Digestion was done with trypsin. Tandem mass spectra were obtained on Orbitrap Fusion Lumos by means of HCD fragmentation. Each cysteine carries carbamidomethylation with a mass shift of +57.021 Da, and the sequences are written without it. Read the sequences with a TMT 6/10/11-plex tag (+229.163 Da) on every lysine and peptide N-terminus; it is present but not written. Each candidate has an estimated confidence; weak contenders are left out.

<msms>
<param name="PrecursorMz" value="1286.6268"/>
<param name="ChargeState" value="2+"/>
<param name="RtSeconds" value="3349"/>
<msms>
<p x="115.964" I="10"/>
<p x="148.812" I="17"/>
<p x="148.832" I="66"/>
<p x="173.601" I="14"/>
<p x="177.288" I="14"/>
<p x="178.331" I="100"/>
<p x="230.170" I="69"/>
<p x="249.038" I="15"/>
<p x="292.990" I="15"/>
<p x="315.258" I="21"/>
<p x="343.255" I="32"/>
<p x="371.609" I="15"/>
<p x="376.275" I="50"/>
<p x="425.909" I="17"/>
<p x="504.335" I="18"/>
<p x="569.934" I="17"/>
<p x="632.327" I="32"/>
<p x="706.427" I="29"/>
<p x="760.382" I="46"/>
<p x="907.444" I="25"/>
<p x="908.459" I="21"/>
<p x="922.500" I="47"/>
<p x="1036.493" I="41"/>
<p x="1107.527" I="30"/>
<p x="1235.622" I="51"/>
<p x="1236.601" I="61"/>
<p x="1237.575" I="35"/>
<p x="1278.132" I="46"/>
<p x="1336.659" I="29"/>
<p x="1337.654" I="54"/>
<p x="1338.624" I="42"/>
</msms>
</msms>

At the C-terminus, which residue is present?
Residue: lysine (K).

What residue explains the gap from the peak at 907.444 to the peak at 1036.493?
Gap: 129.049 | Match: glutamate (E) | Residue mass: 129.043

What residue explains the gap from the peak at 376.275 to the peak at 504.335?
The residue matching the gap of 128.060 is glutamine (Q), residue mass 128.059.

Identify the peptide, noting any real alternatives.
ICEQFEAETPTDSETTQK 99%

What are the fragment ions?
376.275 is y1, 504.335 is y2, 706.427 is y4, 922.500 is y6, 1235.622 is y9, 1336.659 is y10, 343.255 is b1, 632.327 is b3, 760.382 is b4, 907.444 is b5, 1036.493 is b6, 1107.527 is b7, 315.258 is a1, 1278.132 is parent-NH3++, 230.170 is tag ion

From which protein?
Peroxisomal biogenesis factor 19 (PEX19, P40855), residues 228 to 245.

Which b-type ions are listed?
b1, b3, b4, b5, b6 and b7.

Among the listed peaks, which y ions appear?
y1, y2, y4, y6, y9 and y10.

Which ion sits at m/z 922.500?
Peak at m/z 922.500, assigned y6: the last 6 residues (SETTQK), charge 1+.